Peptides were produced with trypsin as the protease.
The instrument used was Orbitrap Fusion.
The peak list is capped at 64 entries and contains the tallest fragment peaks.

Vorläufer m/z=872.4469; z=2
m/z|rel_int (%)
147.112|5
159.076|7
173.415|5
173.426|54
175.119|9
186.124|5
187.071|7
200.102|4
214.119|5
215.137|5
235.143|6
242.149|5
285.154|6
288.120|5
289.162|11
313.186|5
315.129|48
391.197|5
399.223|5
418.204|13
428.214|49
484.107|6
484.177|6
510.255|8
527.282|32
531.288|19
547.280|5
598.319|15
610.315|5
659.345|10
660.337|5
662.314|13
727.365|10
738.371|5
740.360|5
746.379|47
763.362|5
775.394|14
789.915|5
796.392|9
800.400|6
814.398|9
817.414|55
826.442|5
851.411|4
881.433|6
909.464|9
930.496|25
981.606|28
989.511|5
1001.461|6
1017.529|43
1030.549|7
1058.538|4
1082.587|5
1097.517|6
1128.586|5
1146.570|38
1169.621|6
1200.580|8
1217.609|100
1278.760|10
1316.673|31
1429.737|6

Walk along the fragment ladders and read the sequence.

For the precursor at m/z 872.4469 in charge state 2+, the neutral mass is 1742.879 Da.

y ions: C-terminus first, starting mass water plus a proton (19.018):
y1 175.119: +156.101 = R
y2 289.162: +114.043 = N
y3 418.204: +129.042 = E
y4 531.288: +113.084 = L/I
y5 659.345: +128.057 = Q
y6 746.379: +87.034 = S
y7 817.414: +71.035 = A
y8 930.496: +113.082 = L/I
y9 1017.529: +87.033 = S
y10 1146.570: +129.041 = E
y11 1217.609: +71.039 = A
y12 1316.673: +99.064 = V
MH+ - last y ion: 427.21 = a gap, not read here

From the N-terminus, the b series, with one proton (1.007) as its origin:
b 187.071: +186.064 = a gap that fits W, or A + D, or E + G (order open)
b 315.129: +128.058 = Q
b 428.214: +113.085 = L/I
b 527.282: +99.068 = V
b 598.319: +71.037 = A
b 727.365: +129.046 = E
b 814.398: +87.033 = S

What the steps support is [gap 186.064]QLVAESLASQLENR; they leave the rest open. Each L may be isoleucine.

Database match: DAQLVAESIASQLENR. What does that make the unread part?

186.064 Da is DA, whose residues add up to 186.064.
Peptide mass: 1742.880 Da (calculated).

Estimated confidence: 99%
Interpreted peaks: {"159.076": "a2", "175.119": "y1", "187.071": "b2", "200.102": "internal AQ", "242.149": "internal QL", "288.120": "internal AES", "289.162": "y2", "313.186": "internal AQL", "315.129": "b3", "418.204": "y3", "428.214": "b4", "510.255": "b5-NH3", "527.282": "b5", "531.288": "y4", "598.319": "b6", "659.345": "y5", "727.365": "b7", "746.379": "y6", "814.398": "b8", "817.414": "y7", "909.464": "b9-H2O", "930.496": "y8", "1017.529": "y9", "1146.570": "y10", "1200.580": "y11-NH3", "1217.609": "y11", "1316.673": "y12"}